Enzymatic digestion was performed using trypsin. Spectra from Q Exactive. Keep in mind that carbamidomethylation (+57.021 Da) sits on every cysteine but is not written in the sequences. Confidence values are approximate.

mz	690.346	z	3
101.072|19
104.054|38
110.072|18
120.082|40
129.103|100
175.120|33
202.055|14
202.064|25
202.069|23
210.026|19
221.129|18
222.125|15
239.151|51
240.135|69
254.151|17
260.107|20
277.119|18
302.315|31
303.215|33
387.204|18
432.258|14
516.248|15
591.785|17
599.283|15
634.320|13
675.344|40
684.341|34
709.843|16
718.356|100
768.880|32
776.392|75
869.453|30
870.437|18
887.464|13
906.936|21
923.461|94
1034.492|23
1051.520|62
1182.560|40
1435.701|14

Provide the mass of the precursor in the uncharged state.
A neutral mass of 2068.016 Da follows from (m/z − 1.00728) × 3.

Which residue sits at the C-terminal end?
Arginine (R)

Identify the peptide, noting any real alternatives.
QKFETPGVMQFTNEEKR, probability 99%

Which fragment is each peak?
101.072 -> a1, 104.054 -> M immonium, 120.082 -> F immonium, 175.120 -> y1, 239.151 -> b2-H2O, 240.135 -> b2-NH3, 254.151 -> PGV internal, 260.107 -> MQ internal, 277.119 -> FE internal, 303.215 -> y2, 387.204 -> b3-NH3, 432.258 -> y3, 516.248 -> b4-NH3, 591.785 -> y9^2, 634.320 -> b5, 675.344 -> y5, 684.341 -> parent-H2O^3, 709.843 -> y12-NH3^2, 718.356 -> y12^2, 768.880 -> y13^2, 776.392 -> y6, 869.453 -> b8-H2O, 870.437 -> b8-NH3, 887.464 -> b8, 906.936 -> y15^2, 923.461 -> y7, 1034.492 -> y8-NH3, 1051.520 -> y8, 1182.560 -> y9, 1435.701 -> y12